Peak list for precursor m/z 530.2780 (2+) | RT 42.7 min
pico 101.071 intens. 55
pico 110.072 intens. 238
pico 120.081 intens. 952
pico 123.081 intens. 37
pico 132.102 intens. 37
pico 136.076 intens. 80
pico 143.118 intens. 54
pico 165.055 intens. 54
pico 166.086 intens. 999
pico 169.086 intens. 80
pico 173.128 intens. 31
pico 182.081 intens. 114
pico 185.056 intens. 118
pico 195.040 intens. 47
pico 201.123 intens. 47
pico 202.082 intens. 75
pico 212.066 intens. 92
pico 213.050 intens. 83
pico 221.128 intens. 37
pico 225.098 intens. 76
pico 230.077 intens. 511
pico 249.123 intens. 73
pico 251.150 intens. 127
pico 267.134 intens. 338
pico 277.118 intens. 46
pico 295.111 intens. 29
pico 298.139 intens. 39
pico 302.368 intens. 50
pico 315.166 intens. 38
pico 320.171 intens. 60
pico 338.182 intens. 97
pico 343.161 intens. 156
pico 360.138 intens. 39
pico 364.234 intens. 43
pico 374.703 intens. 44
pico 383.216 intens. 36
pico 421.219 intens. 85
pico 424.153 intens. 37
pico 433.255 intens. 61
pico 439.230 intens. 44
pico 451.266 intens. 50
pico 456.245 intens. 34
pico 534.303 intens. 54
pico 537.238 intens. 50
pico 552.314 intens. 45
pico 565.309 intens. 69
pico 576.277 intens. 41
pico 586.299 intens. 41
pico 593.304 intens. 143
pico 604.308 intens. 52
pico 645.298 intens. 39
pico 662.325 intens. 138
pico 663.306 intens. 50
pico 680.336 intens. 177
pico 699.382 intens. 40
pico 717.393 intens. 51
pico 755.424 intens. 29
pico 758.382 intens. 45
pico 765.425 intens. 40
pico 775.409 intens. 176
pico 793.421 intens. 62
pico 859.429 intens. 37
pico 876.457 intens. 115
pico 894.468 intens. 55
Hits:
* DNILHSLTF (secure, 99%)
Formula: C48H74N12O15
Calculated monoisotopic mass: 1058.5397 Da
Precursor mass error: +1.7 ppm
Share of listed intensity explained: 79%
Cleavages seen: 7 of 8
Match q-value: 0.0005
Peptide ends: one end was not made by the enzyme
Peak identities:
166.086: y1 +F
267.134: y2 +T
604.308: y5 +HSL
717.393: y6 +L
230.077: b2 +DN
343.161: b3 +I
456.245: b4 +L
593.304: b5 +H
680.336: b6 +S
793.421: b7 +L
894.468: b8 +T
249.123: y2-H2O
586.299: y5-H2O
699.382: y6-H2O
212.066: b2-H2O
213.050: b2-NH3
576.277: b5-NH3
662.325: b6-H2O
663.306: b6-NH3
775.409: b7-H2O
876.457: b8-H2O
202.082: a2
315.166: a3
565.309: a5
765.425: a7
173.128: SL-CO internal
201.123: SL internal
225.098: HS internal
251.150: LH internal
320.171: LHS-H2O internal
338.182: LHS internal
364.234: ILH internal
439.230: HSLT internal
451.266: ILHS internal
110.072: Imm-H
120.081: Imm-F

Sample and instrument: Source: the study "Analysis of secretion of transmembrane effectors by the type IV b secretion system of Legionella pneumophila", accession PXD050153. Species: Legionella pneumophila. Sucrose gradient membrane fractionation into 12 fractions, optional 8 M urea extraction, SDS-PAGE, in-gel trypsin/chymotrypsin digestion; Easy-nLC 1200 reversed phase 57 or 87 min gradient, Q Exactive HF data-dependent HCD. Digestion of the proteins employed trypsin. Which fragmentation method? HCD.